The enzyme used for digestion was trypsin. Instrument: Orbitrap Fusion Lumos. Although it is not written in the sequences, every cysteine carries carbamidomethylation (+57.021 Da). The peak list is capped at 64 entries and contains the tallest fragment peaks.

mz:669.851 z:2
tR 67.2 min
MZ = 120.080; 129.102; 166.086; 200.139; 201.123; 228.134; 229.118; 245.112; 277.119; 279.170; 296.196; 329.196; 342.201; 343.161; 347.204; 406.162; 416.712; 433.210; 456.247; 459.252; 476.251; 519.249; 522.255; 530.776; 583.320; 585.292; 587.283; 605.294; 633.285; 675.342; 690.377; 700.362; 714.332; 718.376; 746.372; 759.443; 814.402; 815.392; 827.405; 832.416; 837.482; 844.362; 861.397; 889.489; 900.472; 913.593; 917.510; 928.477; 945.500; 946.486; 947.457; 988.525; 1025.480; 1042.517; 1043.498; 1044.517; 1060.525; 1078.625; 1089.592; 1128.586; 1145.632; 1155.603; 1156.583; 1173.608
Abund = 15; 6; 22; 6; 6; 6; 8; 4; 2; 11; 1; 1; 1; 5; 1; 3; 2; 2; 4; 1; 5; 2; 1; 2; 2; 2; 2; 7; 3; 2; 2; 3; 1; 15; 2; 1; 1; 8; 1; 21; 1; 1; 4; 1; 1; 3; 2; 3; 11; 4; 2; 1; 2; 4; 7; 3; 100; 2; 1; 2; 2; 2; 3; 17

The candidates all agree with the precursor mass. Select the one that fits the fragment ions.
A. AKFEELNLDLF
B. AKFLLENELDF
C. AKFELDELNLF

A; AKFEELNLDLF. b and y ions matched to peaks: 13 for A, 5 for B and 9 for C.

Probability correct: 99%
Fragment assignments:
| m/z | ion |
|---|---|
| 1060.525 | b9 |
| 166.086 | y1 |
| 832.416 | b7 |
| 1173.608 | b10 |
| 718.376 | b6 |
| 120.080 | imm F |
| 945.500 | b8 |
| 279.170 | y2 |
| 815.392 | b7-NH3 |
| 229.118 | int. LD |
| 605.294 | b5 |
| 1043.498 | b9-NH3 |
| 200.139 | b2 |
| 201.123 | int. LD-CO |
| 228.134 | int. LN |
| 343.161 | int. NLD |
| 476.251 | b4 |
| 456.247 | int. LNLD |
| 1042.517 | b9-H2O |
| 928.477 | b8-NH3 |
| 406.162 | int. FEE |
| 700.362 | b6-H2O |
| 1156.583 | b10-NH3 |
| 917.510 | a8 |
| 587.283 | b5-H2O |
| 277.119 | int. FE |
| 690.377 | a6 |
| 1155.603 | b10-H2O |
| 416.712 | b7 2+ |
| 530.776 | b9 2+ |
| 347.204 | b3 |
| 329.196 | b3-H2O |
| 814.402 | b7-H2O |
| 522.255 | b9-NH3 2+ |
| 342.201 | int. LDL |